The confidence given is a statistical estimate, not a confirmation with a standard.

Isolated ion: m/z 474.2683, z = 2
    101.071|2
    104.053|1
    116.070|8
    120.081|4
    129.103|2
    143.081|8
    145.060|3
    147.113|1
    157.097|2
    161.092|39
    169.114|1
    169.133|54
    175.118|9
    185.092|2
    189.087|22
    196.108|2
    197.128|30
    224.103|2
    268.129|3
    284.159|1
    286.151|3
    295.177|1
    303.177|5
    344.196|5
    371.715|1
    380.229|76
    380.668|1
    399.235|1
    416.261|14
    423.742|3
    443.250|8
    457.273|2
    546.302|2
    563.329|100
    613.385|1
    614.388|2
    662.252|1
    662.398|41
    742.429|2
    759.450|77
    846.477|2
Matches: {"TSPVFLQR": "99%"}
Elemental formula: C43H70N12O12
Calculated mass: 946.5236 Da
Precursor mass error: -1.7 ppm
Explained intensity: 92%
Bonds covered: 7 of 7
Order taken from the database: none
What each peak is:
101.07 imm(Q)
120.08 imm(F)
157.10 int(SP-CO)
161.09 a2
169.13 int(PV-CO)
175.12 y1
185.09 int(SP)
189.09 b2
197.13 int(PV)
268.13 b3-H2O
284.16 int(SPV)
286.15 y2-NH3
303.18 y2
344.20 int(PVF)
371.72 y6-NH3++
380.23 y6++
399.24 y3-NH3
416.26 y3
423.74 y7++
546.30 y4-NH3
563.33 y4
662.40 y5
742.43 y6-NH3
759.45 y6
846.48 y7

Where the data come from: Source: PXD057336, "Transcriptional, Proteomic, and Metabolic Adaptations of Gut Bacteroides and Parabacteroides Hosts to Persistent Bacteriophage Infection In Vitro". The study asks how gut Bacteroides and Parabacteroides hosts adapt to persistent phage infection (crAss-like and other phages), allowing phage and host to coexist. Four phage-host pairs were serially co-cultured with phage, or without phage as controls, for 5 days in FAB medium, with 4 biological replicates each. Cell pellets and culture supernatants were collected at mid-log phase on day 5 for proteomics. Protease: trypsin. Note that the data were acquired on Orbitrap Exploris 480 with HCD fragmentation.